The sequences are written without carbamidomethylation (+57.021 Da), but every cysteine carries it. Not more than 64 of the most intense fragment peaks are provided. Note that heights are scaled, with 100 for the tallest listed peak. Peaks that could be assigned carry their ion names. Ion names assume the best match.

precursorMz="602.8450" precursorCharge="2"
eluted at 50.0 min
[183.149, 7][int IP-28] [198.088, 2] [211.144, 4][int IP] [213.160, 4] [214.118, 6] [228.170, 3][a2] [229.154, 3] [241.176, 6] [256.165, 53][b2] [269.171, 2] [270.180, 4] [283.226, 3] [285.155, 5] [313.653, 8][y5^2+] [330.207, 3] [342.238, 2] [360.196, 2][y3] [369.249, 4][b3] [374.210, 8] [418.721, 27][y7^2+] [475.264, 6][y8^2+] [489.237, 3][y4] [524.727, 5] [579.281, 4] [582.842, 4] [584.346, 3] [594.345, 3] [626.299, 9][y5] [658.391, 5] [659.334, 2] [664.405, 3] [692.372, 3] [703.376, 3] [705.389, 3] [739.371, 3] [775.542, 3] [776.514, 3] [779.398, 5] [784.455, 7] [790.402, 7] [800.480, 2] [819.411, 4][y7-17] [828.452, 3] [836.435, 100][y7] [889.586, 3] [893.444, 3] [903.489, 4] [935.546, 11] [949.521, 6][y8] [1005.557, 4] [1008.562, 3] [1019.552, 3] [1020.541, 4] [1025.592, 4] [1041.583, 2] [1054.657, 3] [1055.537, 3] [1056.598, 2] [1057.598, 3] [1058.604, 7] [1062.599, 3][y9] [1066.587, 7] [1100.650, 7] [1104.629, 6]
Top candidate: [+43.0058]-VLIPIHEANR
Confidence in the match: 0.99
Other contenders: none
Modified residues: carbamylation on the N-terminus | Precursor mass error: +2.5 ppm | Bond coverage: 6 of 9 | Protein: Dedicator of cytokinesis protein 7 (DOCK7, Q96N67) | Protein positions: 1800-1809 | Taxon: Homo sapiens | Order not fixed by the main ion series: P4-I5, A8-R10

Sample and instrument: Biological source: Homo sapiens. Sample details: strain: BT-474; material: cultured breast cancer cells; extract: full proteome, hydrophilic strong anion exchange fractionation; fraction: 5. The sample was digested using trypsin. Peptides were fragmented with HCD.